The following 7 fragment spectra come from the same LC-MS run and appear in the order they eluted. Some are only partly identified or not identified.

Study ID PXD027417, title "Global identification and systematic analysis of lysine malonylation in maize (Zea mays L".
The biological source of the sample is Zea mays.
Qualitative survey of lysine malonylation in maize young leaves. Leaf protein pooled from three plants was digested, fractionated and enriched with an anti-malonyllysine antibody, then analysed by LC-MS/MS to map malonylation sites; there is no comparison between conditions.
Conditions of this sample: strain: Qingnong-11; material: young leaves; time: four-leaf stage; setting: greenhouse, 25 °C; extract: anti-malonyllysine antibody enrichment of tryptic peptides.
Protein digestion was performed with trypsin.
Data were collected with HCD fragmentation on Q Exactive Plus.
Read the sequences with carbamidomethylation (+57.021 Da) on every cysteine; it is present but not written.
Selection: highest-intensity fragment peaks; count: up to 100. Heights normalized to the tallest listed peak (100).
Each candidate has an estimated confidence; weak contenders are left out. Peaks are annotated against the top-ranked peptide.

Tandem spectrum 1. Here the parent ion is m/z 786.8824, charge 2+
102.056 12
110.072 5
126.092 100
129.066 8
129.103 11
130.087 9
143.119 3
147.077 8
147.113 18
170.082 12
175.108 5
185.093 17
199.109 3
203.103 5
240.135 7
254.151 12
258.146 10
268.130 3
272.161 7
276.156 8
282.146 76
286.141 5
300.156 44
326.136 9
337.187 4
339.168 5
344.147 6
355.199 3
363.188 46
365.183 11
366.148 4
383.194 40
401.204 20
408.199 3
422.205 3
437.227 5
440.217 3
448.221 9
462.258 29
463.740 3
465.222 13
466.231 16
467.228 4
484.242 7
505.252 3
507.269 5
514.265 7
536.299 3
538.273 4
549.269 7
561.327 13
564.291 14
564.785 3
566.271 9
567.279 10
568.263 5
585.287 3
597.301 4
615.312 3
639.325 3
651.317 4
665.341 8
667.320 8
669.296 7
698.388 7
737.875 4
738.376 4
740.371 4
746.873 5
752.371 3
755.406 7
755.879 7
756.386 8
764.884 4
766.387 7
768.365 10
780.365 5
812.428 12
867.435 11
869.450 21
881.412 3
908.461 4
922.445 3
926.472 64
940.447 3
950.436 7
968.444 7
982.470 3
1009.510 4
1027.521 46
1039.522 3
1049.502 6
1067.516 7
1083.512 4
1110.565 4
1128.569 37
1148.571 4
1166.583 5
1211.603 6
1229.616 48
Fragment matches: [(147.11, "y1"), (276.16, "y2"), (363.19, "y3"), (462.26, "y4"), (561.33, "y5"), (698.39, "y6"), (755.41, "y7"), (812.43, "y8"), (869.45, "y9"), (926.47, "y10"), (463.74, "y10++"), (1027.52, "y11"), (514.27, "y11++"), (1128.57, "y12"), (564.79, "y12++"), (1229.62, "y13"), (615.31, "y13++"), (344.15, "b2"), (129.10, "y1-H2O"), (130.09, "y1-NH3"), (258.15, "y2-H2O"), (738.38, "y7-NH3"), (908.46, "y10-H2O"), (1009.51, "y11-H2O"), (1110.57, "y12-H2O"), (1211.60, "y13-H2O"), (326.14, "b2-H2O"), (102.06, "a1"), (110.07, "imm(H)")]
ID: EK[+86.0004]TTTGGGGHVVSEK, probability 90%

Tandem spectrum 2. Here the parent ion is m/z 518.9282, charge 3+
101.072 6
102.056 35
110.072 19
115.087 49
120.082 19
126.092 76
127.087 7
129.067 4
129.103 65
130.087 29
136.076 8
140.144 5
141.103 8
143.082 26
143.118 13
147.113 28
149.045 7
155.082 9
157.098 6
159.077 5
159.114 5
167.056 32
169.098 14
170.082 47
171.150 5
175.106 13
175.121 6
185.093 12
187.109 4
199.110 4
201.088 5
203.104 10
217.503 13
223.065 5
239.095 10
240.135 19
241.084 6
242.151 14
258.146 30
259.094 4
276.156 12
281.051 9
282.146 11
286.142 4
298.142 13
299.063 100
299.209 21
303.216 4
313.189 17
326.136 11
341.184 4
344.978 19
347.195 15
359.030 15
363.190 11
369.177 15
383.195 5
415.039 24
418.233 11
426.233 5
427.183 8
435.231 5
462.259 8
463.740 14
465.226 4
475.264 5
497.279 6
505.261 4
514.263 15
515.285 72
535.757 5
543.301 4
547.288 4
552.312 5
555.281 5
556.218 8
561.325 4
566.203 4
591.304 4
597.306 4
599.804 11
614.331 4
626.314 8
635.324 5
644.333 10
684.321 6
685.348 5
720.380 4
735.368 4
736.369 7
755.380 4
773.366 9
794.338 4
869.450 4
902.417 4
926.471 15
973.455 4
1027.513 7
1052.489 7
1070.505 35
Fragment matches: [(147.11, "y1"), (276.16, "y2"), (347.20, "y3"), (418.23, "y4"), (515.29, "y5"), (258.15, "y5++"), (644.33, "y6"), (773.37, "y7"), (902.42, "y8"), (973.46, "y9"), (1070.51, "y10"), (535.76, "y10++"), (599.80, "y11++"), (143.08, "b2"), (129.10, "y1-H2O"), (130.09, "y1-NH3"), (497.28, "y5-H2O"), (626.31, "y6-H2O"), (1052.49, "y10-H2O"), (383.20, "b7-NH3++"), (115.09, "a2"), (240.14, "int PAA"), (298.14, "int PAE"), (369.18, "int EPAA"), (426.23, "int KPAE"), (427.18, "int PAEE"), (102.06, "imm(E)")]
ID: AAK[+86.0004]KPAEEEPAAEK, probability 75%; or AAKK[+86.0004]PAEEEPAAEK, probability 10%

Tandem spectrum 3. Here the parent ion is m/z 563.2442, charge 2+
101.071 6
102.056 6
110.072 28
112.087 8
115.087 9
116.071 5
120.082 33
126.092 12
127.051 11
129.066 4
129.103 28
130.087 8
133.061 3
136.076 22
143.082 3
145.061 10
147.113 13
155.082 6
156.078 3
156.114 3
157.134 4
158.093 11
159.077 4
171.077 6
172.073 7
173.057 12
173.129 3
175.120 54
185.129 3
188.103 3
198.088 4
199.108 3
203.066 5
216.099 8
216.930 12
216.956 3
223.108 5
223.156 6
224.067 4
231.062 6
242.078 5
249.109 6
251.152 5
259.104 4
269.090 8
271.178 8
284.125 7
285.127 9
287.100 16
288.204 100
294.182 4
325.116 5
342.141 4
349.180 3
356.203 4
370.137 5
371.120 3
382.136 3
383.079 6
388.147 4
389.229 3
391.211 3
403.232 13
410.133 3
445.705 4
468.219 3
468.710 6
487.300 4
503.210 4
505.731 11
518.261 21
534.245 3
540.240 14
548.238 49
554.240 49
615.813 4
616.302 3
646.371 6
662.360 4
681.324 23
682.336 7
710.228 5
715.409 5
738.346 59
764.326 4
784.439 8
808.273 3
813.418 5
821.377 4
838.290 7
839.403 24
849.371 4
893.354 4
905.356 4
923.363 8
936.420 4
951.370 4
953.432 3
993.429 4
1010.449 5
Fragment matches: [(175.12, "y1"), (288.20, "y2"), (403.23, "y3"), (518.26, "y4"), (681.32, "y5"), (738.35, "y6"), (839.40, "y7"), (953.43, "y8"), (1010.45, "y9"), (505.73, "y9++"), (173.06, "b2"), (287.10, "b3"), (388.15, "b4"), (838.29, "b8"), (951.37, "b9"), (158.09, "y1-NH3"), (271.18, "y2-NH3"), (821.38, "y7-H2O"), (936.42, "y8-NH3"), (468.22, "y8-H2O++"), (468.71, "y8-NH3++"), (993.43, "y9-NH3"), (269.09, "b3-H2O"), (370.14, "b4-H2O"), (371.12, "b4-NH3"), (145.06, "a2"), (259.10, "a3"), (554.24, "prec-H2O++"), (159.08, "int TG"), (172.07, "int GN"), (188.10, "int NT-CO"), (198.09, "int NT-H2O"), (203.07, "int DD-CO"), (216.10, "int NT"), (231.06, "int DD"), (112.09, "imm(R-NH3)"), (136.08, "imm(Y)"), (682.34, "y5 13C")]
ID: N[+0.9840]GNTGYDDIR, probability 99%

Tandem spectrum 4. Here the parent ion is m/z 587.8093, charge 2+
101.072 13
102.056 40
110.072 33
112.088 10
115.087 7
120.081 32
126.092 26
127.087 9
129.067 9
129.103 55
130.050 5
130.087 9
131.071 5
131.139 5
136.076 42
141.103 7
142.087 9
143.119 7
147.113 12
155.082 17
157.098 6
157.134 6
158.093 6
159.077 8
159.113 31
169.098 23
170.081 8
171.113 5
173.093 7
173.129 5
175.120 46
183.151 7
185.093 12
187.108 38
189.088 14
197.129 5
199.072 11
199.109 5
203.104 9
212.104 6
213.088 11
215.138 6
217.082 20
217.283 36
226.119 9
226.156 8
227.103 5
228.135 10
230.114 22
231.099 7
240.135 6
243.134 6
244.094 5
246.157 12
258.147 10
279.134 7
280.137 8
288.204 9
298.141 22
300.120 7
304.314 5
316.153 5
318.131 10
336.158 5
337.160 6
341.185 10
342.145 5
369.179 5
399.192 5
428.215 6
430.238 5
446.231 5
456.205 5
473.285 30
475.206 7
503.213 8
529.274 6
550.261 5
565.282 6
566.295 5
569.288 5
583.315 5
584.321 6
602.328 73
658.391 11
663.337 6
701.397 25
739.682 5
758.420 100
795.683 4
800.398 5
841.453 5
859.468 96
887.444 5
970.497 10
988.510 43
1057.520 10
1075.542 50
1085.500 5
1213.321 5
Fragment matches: [(175.12, "y1"), (246.16, "y2"), (473.29, "y4"), (602.33, "y5"), (701.40, "y6"), (758.42, "y7"), (859.47, "y8"), (430.24, "y8++"), (988.51, "y9"), (1075.54, "y10"), (187.11, "b2"), (316.15, "b3"), (158.09, "y1-NH3"), (584.32, "y5-H2O"), (841.45, "y8-H2O"), (970.50, "y9-H2O"), (529.27, "y10-H2O++"), (169.10, "b2-H2O"), (298.14, "b3-H2O"), (399.19, "b4-H2O"), (159.11, "a2"), (129.10, "int GV-CO"), (157.10, "int GV"), (159.08, "int TG"), (189.09, "int SE-CO"), (199.07, "int SE-H2O"), (203.10, "int ET-CO"), (213.09, "int ET-H2O"), (217.08, "int SE"), (228.14, "int NI"), (231.10, "int ET"), (240.14, "int TGV-H2O"), (244.09, "int EN"), (258.15, "int TGV"), (300.12, "int SET-H2O"), (318.13, "int SET"), (428.22, "int ENIA"), (102.06, "imm(E)"), (112.09, "imm(R-NH3)")]
ID: VSETGVENIAR, probability 99%

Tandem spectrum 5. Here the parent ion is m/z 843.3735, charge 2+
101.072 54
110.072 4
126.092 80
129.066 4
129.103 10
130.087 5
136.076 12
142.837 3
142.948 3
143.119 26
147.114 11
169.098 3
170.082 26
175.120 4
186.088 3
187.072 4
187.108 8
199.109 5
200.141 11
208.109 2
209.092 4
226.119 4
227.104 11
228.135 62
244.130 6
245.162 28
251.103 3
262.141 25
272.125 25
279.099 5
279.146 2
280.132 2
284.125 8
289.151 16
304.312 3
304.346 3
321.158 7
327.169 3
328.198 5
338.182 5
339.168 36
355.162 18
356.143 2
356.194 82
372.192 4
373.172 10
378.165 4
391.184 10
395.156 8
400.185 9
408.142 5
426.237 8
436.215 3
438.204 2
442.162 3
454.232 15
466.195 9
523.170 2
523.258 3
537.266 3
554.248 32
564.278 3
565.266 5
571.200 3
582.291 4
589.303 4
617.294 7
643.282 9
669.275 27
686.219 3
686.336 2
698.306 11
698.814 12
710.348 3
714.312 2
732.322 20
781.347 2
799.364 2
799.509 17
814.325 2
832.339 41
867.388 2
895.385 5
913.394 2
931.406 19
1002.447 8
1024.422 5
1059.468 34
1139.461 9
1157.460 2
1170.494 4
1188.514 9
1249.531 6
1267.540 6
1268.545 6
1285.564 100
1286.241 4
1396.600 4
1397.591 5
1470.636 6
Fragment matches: [(147.11, "y1"), (262.14, "y2"), (391.18, "y3"), (554.25, "y4"), (669.28, "y5"), (832.34, "y6"), (931.41, "y7"), (1002.45, "y8"), (1059.47, "y9"), (1188.51, "y10"), (1285.56, "y11"), (643.28, "y11++"), (1470.64, "y13"), (272.13, "b2"), (400.19, "b3"), (129.10, "y1-H2O"), (130.09, "y1-NH3"), (373.17, "y3-H2O"), (814.33, "y6-H2O"), (913.39, "y7-H2O"), (1170.49, "y10-H2O"), (1268.55, "y11-NH3"), (1396.60, "y12-NH3"), (698.31, "y12-H2O++"), (187.11, "a1"), (244.13, "a2"), (372.19, "a3"), (228.14, "int GAV"), (284.13, "int PEG"), (355.16, "int QPE"), (378.17, "int VYD"), (408.14, "int DYE"), (442.16, "int YDY"), (454.23, "int PEGAV"), (523.17, "int DYED"), (571.20, "int YDYE"), (617.29, "int PEGAVY"), (101.07, "imm(Q)"), (136.08, "imm(Y)"), (698.81, "y12-H2O++ 13C"), (1397.59, "y12-NH3 13C")]
ID: K[+86.0004]GQPEGAVYDYEDK at M+1, probability 90%

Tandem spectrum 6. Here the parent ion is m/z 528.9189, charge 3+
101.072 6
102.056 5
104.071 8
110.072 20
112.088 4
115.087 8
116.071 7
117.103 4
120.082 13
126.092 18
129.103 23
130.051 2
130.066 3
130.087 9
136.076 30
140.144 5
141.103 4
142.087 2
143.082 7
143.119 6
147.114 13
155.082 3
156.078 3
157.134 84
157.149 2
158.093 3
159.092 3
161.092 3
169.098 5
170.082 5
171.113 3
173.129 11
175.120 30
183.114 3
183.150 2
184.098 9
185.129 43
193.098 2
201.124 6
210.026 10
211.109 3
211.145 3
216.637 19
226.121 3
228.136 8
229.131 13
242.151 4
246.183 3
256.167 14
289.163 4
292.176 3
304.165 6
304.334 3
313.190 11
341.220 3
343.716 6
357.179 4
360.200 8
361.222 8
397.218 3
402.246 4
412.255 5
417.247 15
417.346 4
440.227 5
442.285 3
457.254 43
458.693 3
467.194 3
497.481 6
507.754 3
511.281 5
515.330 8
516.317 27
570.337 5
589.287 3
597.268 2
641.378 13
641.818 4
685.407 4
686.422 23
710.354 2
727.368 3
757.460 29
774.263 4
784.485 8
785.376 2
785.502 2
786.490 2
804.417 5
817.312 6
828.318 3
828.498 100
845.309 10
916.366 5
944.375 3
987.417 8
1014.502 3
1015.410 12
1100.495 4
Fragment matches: [(175.12, "y1"), (289.16, "y3"), (360.20, "y4"), (457.25, "y5"), (229.13, "y5++"), (570.34, "y6"), (641.38, "y7"), (641.82, "y13++"), (774.26, "b8"), (845.31, "b9"), (944.38, "b10"), (1015.41, "b11"), (158.09, "y1-NH3"), (440.23, "y5-NH3"), (817.31, "a9"), (987.42, "a11"), (112.09, "imm(R-NH3)"), (136.08, "imm(Y)")]
ID: GGSTGYDNAVALPAGGR + a sodium ion in place of a proton (+21.982 Da) (site open), probability 90%

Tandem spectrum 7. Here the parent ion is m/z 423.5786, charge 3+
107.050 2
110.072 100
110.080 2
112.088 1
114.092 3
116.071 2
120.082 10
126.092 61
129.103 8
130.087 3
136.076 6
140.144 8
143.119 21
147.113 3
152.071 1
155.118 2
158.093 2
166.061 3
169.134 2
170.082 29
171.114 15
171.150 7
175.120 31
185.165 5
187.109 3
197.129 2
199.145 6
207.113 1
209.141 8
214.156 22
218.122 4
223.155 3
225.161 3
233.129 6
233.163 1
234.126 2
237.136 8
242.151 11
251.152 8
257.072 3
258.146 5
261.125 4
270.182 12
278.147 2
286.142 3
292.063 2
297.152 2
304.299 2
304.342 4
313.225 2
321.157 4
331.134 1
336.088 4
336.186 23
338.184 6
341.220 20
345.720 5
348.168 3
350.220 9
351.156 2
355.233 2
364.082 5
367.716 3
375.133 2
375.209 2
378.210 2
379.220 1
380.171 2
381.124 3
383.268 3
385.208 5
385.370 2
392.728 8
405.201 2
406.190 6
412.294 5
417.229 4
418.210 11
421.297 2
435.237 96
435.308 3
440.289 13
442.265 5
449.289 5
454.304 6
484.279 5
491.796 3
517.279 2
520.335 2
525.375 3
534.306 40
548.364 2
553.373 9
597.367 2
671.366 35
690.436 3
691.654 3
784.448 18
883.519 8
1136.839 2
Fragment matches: [(175.12, "y1"), (338.18, "y2"), (435.24, "y3"), (218.12, "y3++"), (534.31, "y4"), (671.37, "y5"), (336.19, "y5++"), (784.45, "y6"), (392.73, "y6++"), (883.52, "y7"), (442.27, "y7++"), (491.80, "y8++"), (286.14, "b2"), (385.21, "b3"), (484.28, "b4"), (597.37, "b5"), (367.72, "b6++"), (158.09, "y1-NH3"), (321.16, "y2-NH3"), (417.23, "y3-H2O"), (418.21, "y3-NH3"), (517.28, "y4-NH3"), (187.11, "a1"), (258.15, "a2"), (143.12, "int AV-CO"), (169.13, "int VP-CO"), (171.11, "int AV"), (171.15, "int VV-CO"), (197.13, "int VP"), (199.15, "int VV"), (209.14, "int HV-CO"), (223.16, "int IH-CO"), (233.13, "int PY-CO"), (237.14, "int HV"), (251.15, "int IH"), (261.13, "int PY"), (270.18, "int AVV"), (350.22, "int VIH"), (383.27, "int AVVI"), (449.29, "int VVIH"), (110.07, "imm(H)"), (112.09, "imm(R-NH3)"), (136.08, "imm(Y)")]
ID: K[+86.0004]AVVIHVPYR at M+1, probability 90%